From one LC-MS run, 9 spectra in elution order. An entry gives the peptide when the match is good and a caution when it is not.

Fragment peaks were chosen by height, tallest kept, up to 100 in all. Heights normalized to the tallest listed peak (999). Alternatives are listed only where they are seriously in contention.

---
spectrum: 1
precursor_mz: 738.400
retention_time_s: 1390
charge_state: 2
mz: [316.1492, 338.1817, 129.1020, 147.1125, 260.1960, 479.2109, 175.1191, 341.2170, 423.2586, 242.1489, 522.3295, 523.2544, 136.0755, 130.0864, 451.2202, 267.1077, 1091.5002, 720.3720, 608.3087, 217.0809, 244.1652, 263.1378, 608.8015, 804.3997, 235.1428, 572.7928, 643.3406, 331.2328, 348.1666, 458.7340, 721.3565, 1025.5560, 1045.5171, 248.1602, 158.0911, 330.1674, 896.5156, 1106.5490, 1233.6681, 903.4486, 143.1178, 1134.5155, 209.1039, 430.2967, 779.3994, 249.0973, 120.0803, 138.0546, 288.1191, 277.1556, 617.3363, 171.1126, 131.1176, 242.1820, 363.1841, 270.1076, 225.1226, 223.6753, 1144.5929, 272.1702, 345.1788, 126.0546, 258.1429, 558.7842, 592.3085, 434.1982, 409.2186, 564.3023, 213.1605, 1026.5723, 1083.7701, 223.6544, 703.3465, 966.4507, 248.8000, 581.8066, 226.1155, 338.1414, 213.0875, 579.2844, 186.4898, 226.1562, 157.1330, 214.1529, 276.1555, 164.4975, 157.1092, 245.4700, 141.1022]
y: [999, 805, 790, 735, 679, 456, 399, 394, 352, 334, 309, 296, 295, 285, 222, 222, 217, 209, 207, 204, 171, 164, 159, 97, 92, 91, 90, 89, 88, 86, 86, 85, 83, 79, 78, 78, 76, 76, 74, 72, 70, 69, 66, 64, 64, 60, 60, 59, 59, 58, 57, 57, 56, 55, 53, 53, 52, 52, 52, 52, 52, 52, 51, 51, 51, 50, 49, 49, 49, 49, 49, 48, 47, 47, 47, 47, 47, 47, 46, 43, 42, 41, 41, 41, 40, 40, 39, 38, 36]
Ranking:
1) LQAHETVHEVALK with an M+1 precursor (0.99)
Taxon: Mus musculus
Peaks accounted for: 147.1125 -> y1 | 260.1960 -> y2 | 331.2328 -> y3 | 430.2967 -> y4 | 896.5156 -> y8 | 1025.5560 -> y9 | 581.8066 -> y10²⁺ | 1233.6681 -> y11 | 617.3363 -> y11²⁺ | 242.1489 -> b2 | 579.2844 -> b5 | 779.3994 -> b7 | 458.7340 -> b8²⁺ | 1045.5171 -> b9 | 523.2544 -> b9²⁺ | 1144.5929 -> b10 | 572.7928 -> b10²⁺ | 608.3087 -> b11²⁺ | 129.1020 -> y1-H2O | 130.0864 -> y1-NH3 | 225.1226 -> b2-NH3 | 214.1529 -> a2 | 330.1674 -> int ETV | 338.1817 -> int TVH

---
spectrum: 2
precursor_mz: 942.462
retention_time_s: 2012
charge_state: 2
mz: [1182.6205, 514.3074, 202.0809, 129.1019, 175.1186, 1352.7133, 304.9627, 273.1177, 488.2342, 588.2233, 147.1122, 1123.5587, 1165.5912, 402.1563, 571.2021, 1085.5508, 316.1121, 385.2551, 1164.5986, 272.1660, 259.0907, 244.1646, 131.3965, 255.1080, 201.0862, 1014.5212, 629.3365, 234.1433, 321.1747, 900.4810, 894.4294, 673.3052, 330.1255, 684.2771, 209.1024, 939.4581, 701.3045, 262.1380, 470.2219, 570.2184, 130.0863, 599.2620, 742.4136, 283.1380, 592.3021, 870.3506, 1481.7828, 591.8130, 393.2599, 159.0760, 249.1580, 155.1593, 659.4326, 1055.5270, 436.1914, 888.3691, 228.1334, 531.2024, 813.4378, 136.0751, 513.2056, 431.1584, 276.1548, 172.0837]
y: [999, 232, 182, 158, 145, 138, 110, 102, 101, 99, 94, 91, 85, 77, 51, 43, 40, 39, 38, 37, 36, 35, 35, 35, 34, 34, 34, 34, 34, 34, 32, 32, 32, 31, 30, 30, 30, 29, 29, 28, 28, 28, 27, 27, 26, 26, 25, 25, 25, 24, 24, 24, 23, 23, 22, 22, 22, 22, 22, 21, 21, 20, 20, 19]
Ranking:
1) NSAEEGLPANSALDNRPK with an M+1 precursor (0.99)
Taxon: Mus musculus
Peaks accounted for: 147.1122 -> y1 | 244.1646 -> y2 | 514.3074 -> y4 | 629.3365 -> y5 | 742.4136 -> y6 | 813.4378 -> y7 | 900.4810 -> y8 | 1014.5212 -> y9 | 1085.5508 -> y10 | 1182.6205 -> y11 | 591.8130 -> y11²⁺ | 1352.7133 -> y13 | 1481.7828 -> y14 | 202.0809 -> b2 | 273.1177 -> b3 | 402.1563 -> b4 | 531.2024 -> b5 | 588.2233 -> b6 | 701.3045 -> b7 | 129.1019 -> y1-H2O | 130.0863 -> y1-NH3 | 1164.5986 -> y11-H2O | 1165.5912 -> y11-NH3 | 255.1080 -> b3-H2O | 570.2184 -> b6-H2O | 571.2021 -> b6-NH3 | 684.2771 -> b7-NH3 | 159.0760 -> int SA | 201.0862 -> int AE | 259.0907 -> int EE | 283.1380 -> int PAN | 316.1121 -> int EEG | 330.1255 -> int AEE

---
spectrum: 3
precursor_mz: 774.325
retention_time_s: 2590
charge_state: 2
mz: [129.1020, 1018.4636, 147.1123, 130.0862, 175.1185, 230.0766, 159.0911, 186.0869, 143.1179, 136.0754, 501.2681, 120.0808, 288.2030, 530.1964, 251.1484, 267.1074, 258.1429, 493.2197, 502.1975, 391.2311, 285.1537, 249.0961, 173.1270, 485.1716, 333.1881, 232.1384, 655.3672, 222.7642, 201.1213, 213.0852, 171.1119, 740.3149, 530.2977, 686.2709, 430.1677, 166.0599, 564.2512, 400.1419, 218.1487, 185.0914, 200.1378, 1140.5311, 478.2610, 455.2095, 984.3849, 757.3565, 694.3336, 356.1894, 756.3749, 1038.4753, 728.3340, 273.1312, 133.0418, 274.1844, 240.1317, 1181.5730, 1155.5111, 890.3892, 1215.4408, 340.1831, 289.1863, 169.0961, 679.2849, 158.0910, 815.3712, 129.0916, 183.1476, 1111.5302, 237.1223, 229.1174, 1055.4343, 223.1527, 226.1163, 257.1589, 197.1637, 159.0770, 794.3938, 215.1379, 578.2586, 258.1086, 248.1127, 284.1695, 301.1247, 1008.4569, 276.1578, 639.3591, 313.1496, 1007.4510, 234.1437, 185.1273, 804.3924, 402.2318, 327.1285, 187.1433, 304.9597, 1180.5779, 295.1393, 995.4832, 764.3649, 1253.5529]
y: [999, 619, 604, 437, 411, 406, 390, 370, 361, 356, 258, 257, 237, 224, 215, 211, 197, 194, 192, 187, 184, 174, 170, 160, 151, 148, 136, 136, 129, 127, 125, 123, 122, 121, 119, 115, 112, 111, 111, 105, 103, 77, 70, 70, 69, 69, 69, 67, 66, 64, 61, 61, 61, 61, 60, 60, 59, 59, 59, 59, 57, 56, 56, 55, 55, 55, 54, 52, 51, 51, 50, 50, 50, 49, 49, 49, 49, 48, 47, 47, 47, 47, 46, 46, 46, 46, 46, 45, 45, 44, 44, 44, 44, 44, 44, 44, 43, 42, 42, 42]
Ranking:
1) NN[Deamidated]YHPIEDAC[Carbamidomethyl]WK (0.70)
2) N[Deamidated]NYHPIEDAC[Carbamidomethyl]WK (0.30)
These differ only in where the modification sits.
Taxon: Mus musculus
Peaks accounted for, assuming the first: 147.1123 -> y1 | 333.1881 -> y2 | 493.2197 -> y3 | 564.2512 -> y4 | 679.2849 -> y5 | 1018.4636 -> y8 | 1155.5111 -> y9 | 578.2586 -> y9²⁺ | 230.0766 -> b2 | 530.1964 -> b4 | 984.3849 -> b8 | 1055.4343 -> b9 | 129.1020 -> y1-H2O | 130.0862 -> y1-NH3 | 502.1975 -> a4 | 340.1831 -> int PIE | 455.2095 -> int PIED | 133.0418 -> immonium C(cam) | 136.0754 -> immonium Y | 159.0911 -> immonium W

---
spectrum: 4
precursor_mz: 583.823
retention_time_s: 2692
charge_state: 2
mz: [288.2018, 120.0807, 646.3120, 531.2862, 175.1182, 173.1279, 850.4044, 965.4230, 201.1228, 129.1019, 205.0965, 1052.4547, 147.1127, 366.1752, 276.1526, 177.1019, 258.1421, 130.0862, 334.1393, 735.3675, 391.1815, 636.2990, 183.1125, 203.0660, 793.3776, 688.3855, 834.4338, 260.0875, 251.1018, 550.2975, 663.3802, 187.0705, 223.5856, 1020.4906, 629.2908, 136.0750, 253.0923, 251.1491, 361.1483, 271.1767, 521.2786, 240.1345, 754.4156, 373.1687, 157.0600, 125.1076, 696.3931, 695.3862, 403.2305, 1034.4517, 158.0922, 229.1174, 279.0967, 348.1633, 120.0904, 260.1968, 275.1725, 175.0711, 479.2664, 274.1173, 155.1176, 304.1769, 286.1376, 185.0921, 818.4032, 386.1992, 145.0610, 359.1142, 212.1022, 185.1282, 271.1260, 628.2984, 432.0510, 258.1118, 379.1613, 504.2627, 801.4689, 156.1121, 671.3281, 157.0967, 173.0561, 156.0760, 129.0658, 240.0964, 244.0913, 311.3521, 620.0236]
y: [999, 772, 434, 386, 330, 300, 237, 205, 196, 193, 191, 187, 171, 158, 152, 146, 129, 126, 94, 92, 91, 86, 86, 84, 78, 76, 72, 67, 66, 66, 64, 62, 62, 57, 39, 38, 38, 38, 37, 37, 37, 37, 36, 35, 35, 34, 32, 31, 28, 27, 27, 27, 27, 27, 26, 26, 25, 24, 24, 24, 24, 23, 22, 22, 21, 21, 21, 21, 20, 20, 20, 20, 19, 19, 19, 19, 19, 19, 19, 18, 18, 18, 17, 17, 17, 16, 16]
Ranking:
1) IDHLALLN[Deamidated]EK (0.99)
Taxon: Mus musculus
Peaks accounted for: 147.1127 -> y1 | 276.1526 -> y2 | 391.1815 -> y3 | 504.2627 -> y4 | 688.3855 -> y6 | 801.4689 -> y7 | 229.1174 -> b2 | 366.1752 -> b3 | 550.2975 -> b5 | 663.3802 -> b6 | 129.1019 -> y1-H2O | 130.0862 -> y1-NH3 | 258.1421 -> y2-H2O | 373.1687 -> y3-H2O | 348.1633 -> b3-H2O | 201.1228 -> a2

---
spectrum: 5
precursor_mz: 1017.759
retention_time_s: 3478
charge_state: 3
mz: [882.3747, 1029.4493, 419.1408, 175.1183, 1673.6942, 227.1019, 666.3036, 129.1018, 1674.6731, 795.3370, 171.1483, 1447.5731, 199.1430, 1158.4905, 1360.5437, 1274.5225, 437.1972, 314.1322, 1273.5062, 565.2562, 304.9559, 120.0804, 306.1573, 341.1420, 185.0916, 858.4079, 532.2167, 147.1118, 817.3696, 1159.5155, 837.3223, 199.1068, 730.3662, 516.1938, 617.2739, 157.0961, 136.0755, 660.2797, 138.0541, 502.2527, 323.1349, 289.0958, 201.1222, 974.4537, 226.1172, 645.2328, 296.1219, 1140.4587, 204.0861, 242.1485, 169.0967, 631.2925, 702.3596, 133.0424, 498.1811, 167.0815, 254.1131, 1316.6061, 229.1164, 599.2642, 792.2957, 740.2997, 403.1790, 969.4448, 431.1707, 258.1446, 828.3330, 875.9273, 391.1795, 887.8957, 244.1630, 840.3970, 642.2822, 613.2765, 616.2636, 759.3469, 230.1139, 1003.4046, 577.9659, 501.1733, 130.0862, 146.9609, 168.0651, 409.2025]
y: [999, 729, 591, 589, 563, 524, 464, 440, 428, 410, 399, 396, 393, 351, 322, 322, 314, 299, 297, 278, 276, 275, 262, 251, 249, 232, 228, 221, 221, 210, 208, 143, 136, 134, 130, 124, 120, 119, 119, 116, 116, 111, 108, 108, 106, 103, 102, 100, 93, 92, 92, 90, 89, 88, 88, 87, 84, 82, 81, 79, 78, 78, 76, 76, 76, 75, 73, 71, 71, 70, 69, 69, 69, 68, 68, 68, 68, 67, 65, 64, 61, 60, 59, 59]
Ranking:
1) VVTSDDIQC[Carbamidomethyl]PSSSPESSDEFSETQMMR with an M+2 precursor (0.99)
Taxon: Mus musculus
Peaks accounted for: 175.1183 -> y1 | 306.1573 -> y2 | 437.1972 -> y3 | 565.2562 -> y4 | 666.3036 -> y5 | 795.3370 -> y6 | 882.3747 -> y7 | 1029.4493 -> y8 | 1158.4905 -> y9 | 1273.5062 -> y10 | 1360.5437 -> y11 | 1447.5731 -> y12 | 1274.5225 -> y22²⁺ | 199.1430 -> b2 | 502.2527 -> b5 | 617.2739 -> b6 | 730.3662 -> b7 | 858.4079 -> b8 | 828.3330 -> y14-H2O²⁺ | 599.2642 -> b6-H2O | 840.3970 -> b8-H2O | 171.1483 -> a2 | 702.3596 -> a7 | 157.0961 -> int PS-CO | 167.0815 -> int PS-H2O | 185.0916 -> int PS | 199.1068 -> int PE-CO | 201.1222 -> int VT | 227.1019 -> int PE | 229.1164 -> int DI | 230.1139 -> int TQ | 242.1485 -> int IQ | 289.0958 -> int QC[Carbamidomethyl] | 296.1219 -> int SPE-H2O | 314.1322 -> int SPE | 403.1790 -> int VTSD | 419.1408 -> int TSDD | 516.1938 -> int PESSD | 645.2328 -> int PESSDE | 120.0804 -> immonium F | 133.0424 -> immonium C(cam)

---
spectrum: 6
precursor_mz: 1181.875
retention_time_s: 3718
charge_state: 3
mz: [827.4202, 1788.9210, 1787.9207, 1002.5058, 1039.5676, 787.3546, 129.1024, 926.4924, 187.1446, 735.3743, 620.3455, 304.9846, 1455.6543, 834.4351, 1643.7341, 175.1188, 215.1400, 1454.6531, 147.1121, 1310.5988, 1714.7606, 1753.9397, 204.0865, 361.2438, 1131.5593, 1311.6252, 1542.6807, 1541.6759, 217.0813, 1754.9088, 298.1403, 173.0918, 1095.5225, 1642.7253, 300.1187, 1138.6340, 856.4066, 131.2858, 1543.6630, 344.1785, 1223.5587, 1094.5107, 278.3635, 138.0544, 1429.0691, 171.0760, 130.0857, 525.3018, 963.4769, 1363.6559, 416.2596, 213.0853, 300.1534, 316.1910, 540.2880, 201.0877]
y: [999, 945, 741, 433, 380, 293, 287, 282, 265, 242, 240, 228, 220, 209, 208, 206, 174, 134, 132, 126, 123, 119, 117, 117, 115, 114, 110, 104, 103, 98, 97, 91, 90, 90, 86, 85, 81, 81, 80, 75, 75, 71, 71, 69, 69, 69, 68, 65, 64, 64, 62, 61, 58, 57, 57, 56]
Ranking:
1) AEDTEQLKPEAVQSETAATSGSSEMEVDMQTLK with an M+3 precursor (0.90)
Taxon: Mus musculus
Peaks accounted for: 147.1121 -> y1 | 361.2438 -> y3 | 620.3455 -> y5 | 735.3743 -> y6 | 834.4351 -> y7 | 963.4769 -> y8 | 1094.5107 -> y9 | 1223.5587 -> y10 | 1310.5988 -> y11 | 1454.6531 -> y13 | 1541.6759 -> y14 | 1642.7253 -> y15 | 201.0877 -> b2 | 787.3546 -> b7 | 1311.6252 -> b12 | 129.1024 -> y1-H2O | 130.0857 -> y1-NH3 | 173.0918 -> a2 | 298.1403 -> int PEA | 300.1534 -> int EAV | 1095.5225 -> y9 13C | 1455.6543 -> y13 13C | 1542.6807 -> y14 13C | 1643.7341 -> y15 13C

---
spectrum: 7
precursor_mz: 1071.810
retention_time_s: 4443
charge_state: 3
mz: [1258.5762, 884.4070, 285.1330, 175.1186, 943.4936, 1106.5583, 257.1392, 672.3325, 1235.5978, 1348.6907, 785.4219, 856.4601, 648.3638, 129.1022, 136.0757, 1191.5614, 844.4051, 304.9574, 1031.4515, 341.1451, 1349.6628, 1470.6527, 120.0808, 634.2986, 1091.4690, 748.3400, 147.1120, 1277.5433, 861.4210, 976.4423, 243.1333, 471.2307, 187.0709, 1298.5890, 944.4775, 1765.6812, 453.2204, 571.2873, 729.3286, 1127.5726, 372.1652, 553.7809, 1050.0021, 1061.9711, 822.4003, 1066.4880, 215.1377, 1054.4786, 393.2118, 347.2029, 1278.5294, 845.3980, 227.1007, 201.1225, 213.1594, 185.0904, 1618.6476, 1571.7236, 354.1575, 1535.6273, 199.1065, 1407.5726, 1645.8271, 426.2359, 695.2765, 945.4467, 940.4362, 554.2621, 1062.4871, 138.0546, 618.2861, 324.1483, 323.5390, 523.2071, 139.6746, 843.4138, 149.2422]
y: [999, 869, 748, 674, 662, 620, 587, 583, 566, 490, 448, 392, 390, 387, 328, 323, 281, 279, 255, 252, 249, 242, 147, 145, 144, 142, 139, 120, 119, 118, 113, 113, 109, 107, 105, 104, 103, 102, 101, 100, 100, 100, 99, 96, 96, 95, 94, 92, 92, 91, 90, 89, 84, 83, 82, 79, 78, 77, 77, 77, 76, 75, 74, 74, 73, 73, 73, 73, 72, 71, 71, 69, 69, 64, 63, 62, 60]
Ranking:
1) HFSVYNLDDGEEEDDVLEYSAHSTLTAR with an M+1 precursor (0.99)
Taxon: Mus musculus
Peaks accounted for: 175.1186 -> y1 | 347.2029 -> y3 | 648.3638 -> y6 | 785.4219 -> y7 | 393.2118 -> y7²⁺ | 856.4601 -> y8 | 943.4936 -> y9 | 1106.5583 -> y10 | 553.7809 -> y10²⁺ | 1235.5978 -> y11 | 1348.6907 -> y12 | 285.1330 -> b2 | 372.1652 -> b3 | 471.2307 -> b4 | 634.2986 -> b5 | 748.3400 -> b6 | 861.4210 -> b7 | 976.4423 -> b8 | 1091.4690 -> b9 | 1277.5433 -> b11 | 1535.6273 -> b13 | 1765.6812 -> b15 | 354.1575 -> b3-H2O | 453.2204 -> b4-H2O | 843.4138 -> b7-H2O | 844.4051 -> b7-NH3 | 695.2765 -> b12-NH3²⁺ | 257.1392 -> a2 | 187.0709 -> int GE | 213.1594 -> int VL | 215.1377 -> int TL | 243.1333 -> int LE | 120.0808 -> immonium F | 136.0757 -> immonium Y

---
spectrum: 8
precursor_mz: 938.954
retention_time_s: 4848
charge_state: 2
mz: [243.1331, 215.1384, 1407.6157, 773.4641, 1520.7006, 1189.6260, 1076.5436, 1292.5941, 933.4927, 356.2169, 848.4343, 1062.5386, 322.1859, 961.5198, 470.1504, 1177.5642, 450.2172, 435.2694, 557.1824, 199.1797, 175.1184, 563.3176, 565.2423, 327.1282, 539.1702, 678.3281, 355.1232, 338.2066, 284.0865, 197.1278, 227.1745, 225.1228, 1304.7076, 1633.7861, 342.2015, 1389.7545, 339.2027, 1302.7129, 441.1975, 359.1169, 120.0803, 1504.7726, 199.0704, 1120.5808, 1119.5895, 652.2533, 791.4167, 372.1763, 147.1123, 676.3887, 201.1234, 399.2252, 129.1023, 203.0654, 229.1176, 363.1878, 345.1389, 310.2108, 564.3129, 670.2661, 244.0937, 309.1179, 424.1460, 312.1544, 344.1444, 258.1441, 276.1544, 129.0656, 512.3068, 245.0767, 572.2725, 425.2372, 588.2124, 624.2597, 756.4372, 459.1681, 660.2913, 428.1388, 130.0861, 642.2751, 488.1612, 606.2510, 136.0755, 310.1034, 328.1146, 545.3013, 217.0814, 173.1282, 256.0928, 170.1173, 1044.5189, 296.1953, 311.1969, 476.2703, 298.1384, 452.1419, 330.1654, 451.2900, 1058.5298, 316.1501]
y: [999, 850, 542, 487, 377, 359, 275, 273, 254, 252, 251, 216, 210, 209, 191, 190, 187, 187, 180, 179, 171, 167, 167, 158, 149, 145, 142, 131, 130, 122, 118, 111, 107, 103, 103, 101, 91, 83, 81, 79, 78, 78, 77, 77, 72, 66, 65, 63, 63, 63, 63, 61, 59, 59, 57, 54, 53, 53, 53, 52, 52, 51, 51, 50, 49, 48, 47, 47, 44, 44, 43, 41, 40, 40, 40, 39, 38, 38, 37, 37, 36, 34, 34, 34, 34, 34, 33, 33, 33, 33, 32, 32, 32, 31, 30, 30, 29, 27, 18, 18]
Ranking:
1) EN[Deamidated]GADSILDLGLLDSSEK (0.98)
Taxon: Mus musculus
Peaks accounted for: 147.1123 -> y1 | 276.1544 -> y2 | 363.1878 -> y3 | 450.2172 -> y4 | 565.2423 -> y5 | 678.3281 -> y6 | 791.4167 -> y7 | 848.4343 -> y8 | 961.5198 -> y9 | 1076.5436 -> y10 | 1189.6260 -> y11 | 1302.7129 -> y12 | 1389.7545 -> y13 | 1504.7726 -> y14 | 245.0767 -> b2 | 488.1612 -> b5 | 129.1023 -> y1-H2O | 130.0861 -> y1-NH3 | 258.1441 -> y2-H2O | 1058.5298 -> y10-H2O | 284.0865 -> b3-H2O | 355.1232 -> b4-H2O | 470.1504 -> b5-H2O | 557.1824 -> b6-H2O | 670.2661 -> b7-H2O | 217.0814 -> a2 | 244.0937 -> int N[Deamidated]GA | 298.1384 -> int DSI-H2O | 316.1501 -> int DSI | 342.2015 -> int ILD | 359.1169 -> int N[Deamidated]GAD | 399.2252 -> int LDLG

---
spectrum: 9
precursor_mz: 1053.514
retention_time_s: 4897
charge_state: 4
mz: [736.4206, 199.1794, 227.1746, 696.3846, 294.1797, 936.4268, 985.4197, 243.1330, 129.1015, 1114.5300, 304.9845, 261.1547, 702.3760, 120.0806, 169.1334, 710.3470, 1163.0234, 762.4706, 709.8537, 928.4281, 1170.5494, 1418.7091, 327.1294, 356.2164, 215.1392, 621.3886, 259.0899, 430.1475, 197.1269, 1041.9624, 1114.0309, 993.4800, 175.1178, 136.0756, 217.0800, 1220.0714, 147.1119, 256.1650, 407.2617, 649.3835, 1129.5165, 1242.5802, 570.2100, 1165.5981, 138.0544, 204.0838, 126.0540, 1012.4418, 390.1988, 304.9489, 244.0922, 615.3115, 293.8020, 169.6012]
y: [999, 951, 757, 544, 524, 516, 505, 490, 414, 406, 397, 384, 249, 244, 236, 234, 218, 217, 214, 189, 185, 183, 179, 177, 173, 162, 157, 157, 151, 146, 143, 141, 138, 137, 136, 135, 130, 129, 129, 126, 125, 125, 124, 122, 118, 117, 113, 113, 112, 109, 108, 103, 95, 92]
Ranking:
1) ILEPPVLTLDPNDENLILEIPDEKEEATSNS[Phospho]PSKENK (0.70)
2) ILEPPVLTLDPNDENLILEIPDEKEEATS[Phospho]NSPSKENK (0.15)
3) ILEPPVLTLDPNDENLILEIPDEKEEAT[Phospho]SNSPSKENK (0.05)
These differ only in where the modification sits.
Taxon: Mus musculus
Peaks accounted for, assuming the first: 147.1119 -> y1 | 261.1547 -> y2 | 390.1988 -> y3 | 702.3760 -> y6 | 985.4197 -> y17²⁺ | 1041.9624 -> y18²⁺ | 1163.0234 -> y20²⁺ | 227.1746 -> b2 | 356.2164 -> b3 | 649.3835 -> b6 | 762.4706 -> b7 | 129.1015 -> y1-H2O | 936.4268 -> y17-H3PO4²⁺ | 1114.0309 -> y20-H3PO4²⁺ | 199.1794 -> a2 | 294.1797 -> int PPV | 327.1294 -> int DPN | 407.2617 -> int PPVL | 570.2100 -> int PNDEN

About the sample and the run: Sample source (organism): Mus musculus. Proteomic profiling of mouse male germ cells isolated at nine sub-stages of spermatogenesis, from spermatogonia through meiosis to round spermatids. Each sample's peptides were split into five high-pH fractions and each fraction was analysed three times. Conditions of this sample: material: male germ cells; fraction: fraction 1. The protein sample was treated with trypsin for digestion. Setup: Q Exactive HF, HCD.